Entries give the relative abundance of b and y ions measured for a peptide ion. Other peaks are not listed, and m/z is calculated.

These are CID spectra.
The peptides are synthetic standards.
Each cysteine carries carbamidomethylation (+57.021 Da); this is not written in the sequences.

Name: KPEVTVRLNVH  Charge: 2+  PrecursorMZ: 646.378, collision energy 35
226.155 9 b2
255.145 2 y2
278.160 1 b5(2+)
355.198 3 b3
369.188 2 y3
369.224 2 y6(2+)
419.748 1 y7(2+)
454.266 6 b4
462.287 1 b8(2+)
469.283 4 y8(2+)
482.272 4 y4
519.309 6 b9(2+)
533.804 7 y9(2+)
555.314 13 b5
568.843 37 b10(2+)
582.330 100 y10(2+)
638.373 94 y5
654.382 2 b6
737.442 8 y6
810.483 4 b7
838.489 26 y7
923.567 3 b8
937.558 24 y8
1037.610 5 b9
1066.600 28 y9
1136.679 31 b10
1163.653 22 y10

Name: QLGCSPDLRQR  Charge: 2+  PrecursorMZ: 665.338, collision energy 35
242.150 3 b2
299.171 2 b3
303.178 5 y2
392.725 7 y6(2+)
436.241 3 y7(2+)
459.202 5 b4
459.279 5 y3
514.253 1 b9(2+)
516.256 2 y8(2+)
544.767 11 y9(2+)
546.234 3 b5
572.363 100 y4
578.282 7 b10(2+)
601.309 25 y10(2+)
643.287 35 b6
687.390 3 y5
758.314 24 b7
784.442 7 y6
871.398 7 b8
871.474 7 y7
1027.499 3 b9
1031.505 1 y8
1088.527 2 y9
1155.557 13 b10
1201.611 1 y10

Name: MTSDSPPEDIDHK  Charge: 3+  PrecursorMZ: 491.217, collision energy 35
147.113 1 y1
200.103 1 y3(2+)
233.095 14 b2
256.645 1 y4(2+)
284.172 2 y2
314.158 1 y5(2+)
320.127 1 b3
399.199 1 y3
427.206 2 y7(2+)
435.154 4 b4
475.733 13 y8(2+)
512.283 2 y4
519.249 19 y9(2+)
522.186 2 b5
576.762 8 y10(2+)
619.239 1 b6
620.278 94 y11(2+)
627.310 2 y5
663.269 2 b12(2+)
670.802 100 y12(2+)
716.292 1 b7
756.352 1 y6
845.335 1 b8
853.405 2 y7
950.458 1 y8
960.362 1 b9
1037.490 1 y9
1152.517 1 y10

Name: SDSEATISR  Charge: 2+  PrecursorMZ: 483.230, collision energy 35
175.119 52 y1
203.066 46 b2
262.151 87 y2
274.164 3 y5(2+)
290.098 17 b3
375.235 58 y3
382.201 48 y7(2+)
419.141 49 b4
439.714 16 y8(2+)
476.283 95 y4
490.178 11 b5
547.320 98 y5
591.226 36 b6
676.362 29 y6
704.310 32 b7
763.394 100 y7
791.342 18 b8
878.421 3 y8

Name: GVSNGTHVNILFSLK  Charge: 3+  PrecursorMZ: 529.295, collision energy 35
157.097 2 b2
244.129 1 b3
260.197 1 y2
304.194 1 y5(2+)
327.154 1 b7(2+)
347.229 1 y3
358.172 1 b4
360.736 1 y6(2+)
415.194 1 b5
417.758 1 y7(2+)
433.709 1 b9(2+)
467.292 1 y8(2+)
490.251 2 b10(2+)
494.297 2 y4
535.821 1 y9(2+)
546.793 1 b11(2+)
586.345 2 y10(2+)
607.381 2 y5
614.856 4 y11(2+)
653.300 1 b7
663.844 1 b13(2+)
671.878 3 y12(2+)
715.394 100 y13(2+)
720.386 1 b14(2+)
720.465 1 y6
834.508 1 y7
866.411 1 b9
933.577 1 y8
979.496 1 b10
1070.636 1 y9

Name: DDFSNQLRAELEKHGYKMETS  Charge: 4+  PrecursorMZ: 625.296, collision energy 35
207.098 4 y2
231.061 42 b2
298.141 2 y5(2+)
318.145 3 y8(3+)
336.140 1 y3
360.843 3 y9(3+)
378.130 21 b3
408.184 2 y7(2+)
441.552 4 y11(3+)
465.162 17 b4
467.181 7 y4
476.713 48 y8(2+)
484.566 5 y12(3+)
488.728 11 b8(2+)
508.245 10 y13(3+)
516.255 8 b13(3+)
524.246 11 b9(2+)
540.761 54 y9(2+)
579.205 17 b5
588.768 33 b10(2+)
597.973 97 y15(3+)
605.282 12 y10(2+)
635.303 9 b16(3+)
640.660 20 y16(3+)
645.310 6 b11(2+)
661.824 46 y11(2+)
678.001 7 b17(3+)
707.263 11 b6
709.831 34 b12(2+)
721.681 30 b18(3+)
726.345 22 y12(2+)
761.864 37 y13(2+)
764.695 15 b19(3+)
773.878 9 b13(2+)
798.378 100 b20(3+)
815.360 30 y7
820.347 15 b7
842.408 11 b14(2+)
896.457 3 y15(2+)
952.419 15 y8
952.450 15 b16(2+)
960.486 2 y16(2+)
976.448 2 b8
1016.498 3 b17(2+)
1017.507 3 y17(2+)
1047.485 15 b9
1080.514 1 y9
1082.018 1 b18(2+)
1134.557 1 y19(2+)
1146.539 1 b19(2+)
1176.528 2 b10
1209.557 1 y10
1289.612 1 b11
1322.641 1 y11
1418.655 1 b12

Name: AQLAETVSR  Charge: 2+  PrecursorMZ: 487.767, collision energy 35
175.119 1 y1
200.103 43 b2
262.151 8 y2
296.158 2 y5(2+)
313.187 26 b3
331.677 1 y6(2+)
361.219 5 y3
384.224 11 b4
388.219 3 y7(2+)
452.248 5 y8(2+)
462.267 16 y4
513.267 7 b5
591.310 29 y5
614.314 3 b6
662.347 71 y6
713.383 5 b7
775.431 100 y7
800.415 1 b8
903.489 1 y8

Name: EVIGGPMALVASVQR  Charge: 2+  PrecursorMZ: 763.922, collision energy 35
229.118 4 b2
303.178 8 y2
342.202 4 b3
399.224 3 b4
402.246 10 y3
422.256 1 y8(2+)
456.245 9 b5
489.278 63 y4
536.303 12 y10(2+)
553.298 1 b6
560.315 71 y5
564.813 6 y11(2+)
593.324 7 y12(2+)
649.866 100 y13(2+)
659.383 58 y6
684.339 5 b7
699.400 2 y14(2+)
755.376 19 b8
772.468 59 y7
843.505 24 y8
868.460 19 b9
967.528 25 b10
974.545 3 y9
1038.565 26 b11
1071.598 62 y10
1125.597 6 b12
1128.619 27 y11
1185.641 58 y12
1224.666 2 b13
1298.725 8 y13
1352.724 3 b14
1397.793 1 y14

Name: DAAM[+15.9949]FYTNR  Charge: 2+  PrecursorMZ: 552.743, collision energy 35
175.119 4 y1
187.071 11 b2
258.108 22 b3
277.140 1 y4(2+)
289.162 13 y2
350.674 1 y5(2+)
390.210 61 y3
405.144 46 b4
424.192 29 y6(2+)
459.711 94 y7(2+)
495.229 6 y8(2+)
700.341 100 y5
715.276 30 b6
816.323 8 b7
847.377 41 y6
918.414 12 y7
930.366 3 b8